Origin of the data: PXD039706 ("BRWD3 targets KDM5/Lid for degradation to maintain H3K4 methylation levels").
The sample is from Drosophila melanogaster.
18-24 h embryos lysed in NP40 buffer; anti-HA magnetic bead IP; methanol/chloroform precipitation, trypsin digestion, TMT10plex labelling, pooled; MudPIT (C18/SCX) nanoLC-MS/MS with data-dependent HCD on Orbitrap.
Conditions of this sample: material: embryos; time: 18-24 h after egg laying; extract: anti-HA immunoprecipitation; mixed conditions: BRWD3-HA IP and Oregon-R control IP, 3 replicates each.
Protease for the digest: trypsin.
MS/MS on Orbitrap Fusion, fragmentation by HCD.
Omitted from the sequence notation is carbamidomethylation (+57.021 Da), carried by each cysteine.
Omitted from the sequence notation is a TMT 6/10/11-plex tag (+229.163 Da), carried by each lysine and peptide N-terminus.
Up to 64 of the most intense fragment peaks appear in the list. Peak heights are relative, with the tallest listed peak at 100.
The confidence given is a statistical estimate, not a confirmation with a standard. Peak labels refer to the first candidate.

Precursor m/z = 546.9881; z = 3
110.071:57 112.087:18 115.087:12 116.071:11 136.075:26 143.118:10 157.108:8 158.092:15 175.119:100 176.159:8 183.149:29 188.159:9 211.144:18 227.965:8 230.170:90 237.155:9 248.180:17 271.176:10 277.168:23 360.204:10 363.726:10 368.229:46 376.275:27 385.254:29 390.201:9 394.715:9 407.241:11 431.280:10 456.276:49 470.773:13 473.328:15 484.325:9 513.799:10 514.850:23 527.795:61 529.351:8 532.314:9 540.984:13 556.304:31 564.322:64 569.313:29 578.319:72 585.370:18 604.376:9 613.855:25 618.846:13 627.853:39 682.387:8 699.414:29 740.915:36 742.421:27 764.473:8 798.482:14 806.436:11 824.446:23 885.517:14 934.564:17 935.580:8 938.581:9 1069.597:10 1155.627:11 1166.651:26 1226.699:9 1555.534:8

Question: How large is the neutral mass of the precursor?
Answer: Using (m/z − 1.00728) × 3, the mass is 1637.942 Da.

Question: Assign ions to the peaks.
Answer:
y1 +R: 175.119
y3 +PL: 385.254
y4 +V: 484.325
y5 +T: 585.370
y6 +N: 699.414
y7 +V: 798.482
y8 +S: 885.517
y10 +PS: 1069.597
y11 +P: 1166.651
b2++ +SR: 237.155
b7++: 470.773
b8++ +N: 527.795
b9 +T: 1155.627
b9++: 578.319
b10++ +V: 627.853
y1-H2O: 157.108
y1-NH3: 158.092
y2-NH3: 271.176
y3-NH3: 368.229
y6-NH3: 682.387
b2-NH3: 456.276
b3-NH3++: 277.168
b6-NH3: 824.446
b9-H2O++: 569.313
b10-H2O++: 618.846
parent-H2O+++: 540.984
internal-PL-CO: 183.149
internal-PL: 211.144
immonium R-NH3: 112.087
tag ion: 230.170

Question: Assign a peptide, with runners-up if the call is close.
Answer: SRPPSSVNTVPLR [0.99]

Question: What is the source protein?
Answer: Protein mesh (mesh, Q0KHY3), residues 1411 to 1423.

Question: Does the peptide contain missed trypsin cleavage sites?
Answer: None present.